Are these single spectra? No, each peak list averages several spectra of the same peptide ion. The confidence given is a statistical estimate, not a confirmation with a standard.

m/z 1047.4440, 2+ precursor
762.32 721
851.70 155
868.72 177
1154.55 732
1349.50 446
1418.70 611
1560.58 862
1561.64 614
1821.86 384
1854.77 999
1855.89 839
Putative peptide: [Dimethyl]-LMYAAS[Phospho]DNEEDVMQDVK[Dimethyl]
Match probability: 0.90
Chemical formula: C85H137N20O35PS2
Calculated mass: 2092.8734 Da
Intensity explained: 74%
Bonds covered: 2 of 16
Protein match: Nuclear pore complex protein NUP96 (NUP96, Q8LLD0)
Protein positions: 518-534
Order not fixed by the main ion series: L1-M2, Y3-S6, D7-K17
Peak annotations:
y11: 1349.50
y15: 1821.86
y12-H3PO4: 1418.70
y16-H3PO4: 1854.77
b7-H3PO4: 762.32
y14-H3PO4 or b13-NH3: 1560.58
y16-H3PO4 13C: 1855.89

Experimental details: Material from Arabidopsis thaliana was analysed. Peptide fragmentation: CID. Expect fragment mass errors of up to 0.5 m/z.